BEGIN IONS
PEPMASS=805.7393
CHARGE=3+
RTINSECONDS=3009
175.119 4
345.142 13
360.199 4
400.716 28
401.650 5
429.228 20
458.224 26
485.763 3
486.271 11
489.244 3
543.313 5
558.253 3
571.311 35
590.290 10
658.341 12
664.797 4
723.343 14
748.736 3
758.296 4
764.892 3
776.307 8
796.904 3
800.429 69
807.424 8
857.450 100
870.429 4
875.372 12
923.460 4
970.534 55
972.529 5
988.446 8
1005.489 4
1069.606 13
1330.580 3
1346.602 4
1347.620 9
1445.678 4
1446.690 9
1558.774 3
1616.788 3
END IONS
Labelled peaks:
175.12	y1 +R
360.20	y3 +GQ
489.24	y4 +E
590.29	y5 +T
800.43	y7 +PL
400.72	y7²⁺
857.45	y8 +G
429.23	y8²⁺
970.53	y9 +I
1069.61	y10 +V
345.14	b3 +SEQ
458.22	b4 +L
571.31	b5 +L
658.34	b6 +S
1346.60	b13
1445.68	b14 +V
1558.77	b15 +I
870.43	b8-H2O
543.31	a5
Call: SEQLLSTQ(deam)GDASQVIGPLTEGQR
Conf.: moderate
Other candidates: SEQLLSTQGDASQ(deam)VIGPLTEGQR (very low)
The site of the modification is ambiguous.
Species: Homo sapiens | Observed mass: 2414.196 Da

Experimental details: The biological source of the sample is Homo sapiens. Cleavage enzyme: trypsin. Fragment ions were generated by HCD.